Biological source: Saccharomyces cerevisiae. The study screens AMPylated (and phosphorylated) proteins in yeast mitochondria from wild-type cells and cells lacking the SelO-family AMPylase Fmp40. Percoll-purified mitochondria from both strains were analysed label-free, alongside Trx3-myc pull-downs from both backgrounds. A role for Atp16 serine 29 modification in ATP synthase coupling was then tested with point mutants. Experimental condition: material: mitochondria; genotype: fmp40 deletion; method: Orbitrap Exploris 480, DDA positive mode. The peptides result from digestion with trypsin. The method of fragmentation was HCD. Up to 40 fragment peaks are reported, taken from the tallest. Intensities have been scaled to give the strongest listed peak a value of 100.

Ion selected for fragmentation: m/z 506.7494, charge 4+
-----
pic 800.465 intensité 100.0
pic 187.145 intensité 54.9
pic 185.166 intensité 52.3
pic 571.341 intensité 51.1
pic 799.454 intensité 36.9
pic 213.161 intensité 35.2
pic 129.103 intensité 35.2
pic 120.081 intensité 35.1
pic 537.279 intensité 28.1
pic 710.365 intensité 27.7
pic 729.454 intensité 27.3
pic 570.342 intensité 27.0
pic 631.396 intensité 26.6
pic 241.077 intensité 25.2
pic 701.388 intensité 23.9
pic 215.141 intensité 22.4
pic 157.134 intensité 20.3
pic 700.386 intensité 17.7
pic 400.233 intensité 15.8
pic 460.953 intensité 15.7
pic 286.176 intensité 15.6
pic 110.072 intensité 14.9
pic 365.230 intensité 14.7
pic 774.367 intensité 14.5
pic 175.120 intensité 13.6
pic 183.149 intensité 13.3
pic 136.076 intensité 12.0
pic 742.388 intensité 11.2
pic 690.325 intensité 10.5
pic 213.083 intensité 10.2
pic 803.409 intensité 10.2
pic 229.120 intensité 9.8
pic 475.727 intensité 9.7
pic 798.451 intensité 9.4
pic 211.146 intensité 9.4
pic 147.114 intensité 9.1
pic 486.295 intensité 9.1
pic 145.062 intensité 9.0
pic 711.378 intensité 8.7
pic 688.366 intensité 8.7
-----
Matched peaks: 110.072 is H immonium, 120.081 is F immonium, 145.062 is a2, 175.120 is y1, 400.233 is y3, 537.279 is y10++, 570.342 is y5, 742.388 is y7
Top hit: DGNEFM[+15.9949]LKPPHGDGLPQR
Assignment confidence: 90%
Modified residues: oxidation on M6
Chemical formula: C87H134N26O28S
Calculated monoisotopic mass: 2022.9582 Da
Error: +5.1 ppm
Share of listed intensity explained: 17%
From protein: Aconitate hydratase, mitochondrial (ACO1, P19414)
Position in protein: 515-532
Protein's organism: Saccharomyces cerevisiae
Measured neutral mass: 2022.968 Da